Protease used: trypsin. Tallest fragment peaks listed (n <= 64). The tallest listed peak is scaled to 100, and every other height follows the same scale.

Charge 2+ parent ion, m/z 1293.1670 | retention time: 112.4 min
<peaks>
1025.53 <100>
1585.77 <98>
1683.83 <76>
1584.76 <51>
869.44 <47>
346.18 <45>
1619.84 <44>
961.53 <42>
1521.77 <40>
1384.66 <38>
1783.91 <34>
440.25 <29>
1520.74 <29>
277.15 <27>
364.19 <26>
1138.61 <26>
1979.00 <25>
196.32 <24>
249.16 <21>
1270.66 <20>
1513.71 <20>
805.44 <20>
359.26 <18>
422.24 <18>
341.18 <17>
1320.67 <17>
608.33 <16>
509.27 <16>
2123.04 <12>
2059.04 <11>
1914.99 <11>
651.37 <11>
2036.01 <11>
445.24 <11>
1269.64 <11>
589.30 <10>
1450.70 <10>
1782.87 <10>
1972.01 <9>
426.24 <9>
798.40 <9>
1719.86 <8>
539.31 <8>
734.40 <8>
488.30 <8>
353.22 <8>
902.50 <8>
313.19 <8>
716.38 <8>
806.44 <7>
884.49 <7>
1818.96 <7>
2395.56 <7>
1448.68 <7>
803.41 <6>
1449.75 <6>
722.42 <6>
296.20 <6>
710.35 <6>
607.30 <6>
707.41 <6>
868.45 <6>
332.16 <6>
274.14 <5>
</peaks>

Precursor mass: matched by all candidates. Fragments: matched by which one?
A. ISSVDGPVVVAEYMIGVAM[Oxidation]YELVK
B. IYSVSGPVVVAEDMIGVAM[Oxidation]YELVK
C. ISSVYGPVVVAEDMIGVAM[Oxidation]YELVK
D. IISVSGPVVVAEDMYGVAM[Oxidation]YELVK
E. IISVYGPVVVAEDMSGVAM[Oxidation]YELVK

B = IYSVSGPVVVAEDMIGVAM[Oxidation]YELVK. Counting the matched b and y ions gives 8 for A, 20 for B, 17 for C, 6 for D and 6 for E.

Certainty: near certain, 99%
Annotation:
- 249.16: a2+
- 274.14: internal-SVS
- 277.15: b2+
- 296.20: internal-PVV
- 341.18: internal-VSGP
- 346.18: b3-H2O+
- 353.22: internal-GPVV
- 359.26: y3+
- 364.19: b3+
- 445.24: b4-H2O+
- 488.30: y4+
- 589.30: b6-H2O+
- 607.30: b6+
- 651.37: y5+
- 798.40: y6+
- 805.44: y7-CH4SO+
- 869.44: y7+
- 884.49: b9-H2O+
- 902.50: b9+
- 961.53: y9-CH4SO+
- 1025.53: y9+
- 1138.61: y10+
- 1269.64: y11+
- 1320.67: y12-CH4SO+
- 1384.66: y12+
- 1513.71: y13+
- 1584.76: y14+
- 1683.83: y15+
- 1782.87: y16+
- 1979.00: y18+
- 2036.01: y19+
- 2123.04: y20+